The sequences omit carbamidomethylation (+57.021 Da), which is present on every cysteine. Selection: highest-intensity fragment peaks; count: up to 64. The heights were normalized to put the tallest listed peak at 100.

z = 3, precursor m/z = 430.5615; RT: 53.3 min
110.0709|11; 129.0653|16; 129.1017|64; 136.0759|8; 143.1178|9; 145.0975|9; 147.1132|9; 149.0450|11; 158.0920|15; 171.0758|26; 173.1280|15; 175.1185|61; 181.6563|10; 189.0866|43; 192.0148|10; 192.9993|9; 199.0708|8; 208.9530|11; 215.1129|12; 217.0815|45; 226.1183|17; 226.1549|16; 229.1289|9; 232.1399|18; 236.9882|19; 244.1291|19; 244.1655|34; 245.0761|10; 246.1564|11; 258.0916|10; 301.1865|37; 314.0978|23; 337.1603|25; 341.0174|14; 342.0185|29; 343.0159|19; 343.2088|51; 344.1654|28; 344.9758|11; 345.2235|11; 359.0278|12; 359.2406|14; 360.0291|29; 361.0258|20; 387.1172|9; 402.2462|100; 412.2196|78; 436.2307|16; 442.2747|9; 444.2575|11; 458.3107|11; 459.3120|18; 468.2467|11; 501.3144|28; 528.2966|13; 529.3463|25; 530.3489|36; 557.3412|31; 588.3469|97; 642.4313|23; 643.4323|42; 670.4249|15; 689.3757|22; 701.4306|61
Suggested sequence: TDEDKLSVGLGR, firm
Mods: none | Molecular formula: C53H92N16O21 | Monoisotopic mass: 1288.6623 Da | Mass error: +0.3 ppm | Intensity explained: 36% | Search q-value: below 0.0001 | Organism: Mycobacterium tuberculosis | Residues whose order the peaks leave open: T1-D2, E3-K5
Fragment annotation:
mz,ion
158.0920,y1-NH3
175.1185,y1
189.0866,a2
199.0708,b2-H2O
215.1129,y2-NH3
217.0815,b2
226.1183,SVG-H2O internal
232.1399,y2
244.1291,SVG internal
345.2235,y3
402.2462,y4
501.3144,y5
528.2966,y10-H2O(2+)
588.3469,y6
701.4306,y7
Probably mixed in: SEIAVIAR/2 at m/z 429.76, with y2 246.1564, y3 359.2406, y4 458.3107, y5 529.3463, y6 642.4313

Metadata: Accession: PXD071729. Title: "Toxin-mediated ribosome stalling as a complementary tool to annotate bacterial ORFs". The analysed material came from Mycobacterium tuberculosis H37Rv. The proteins underwent trypsin digestion. Mass spectrometer: Orbitrap Eclipse.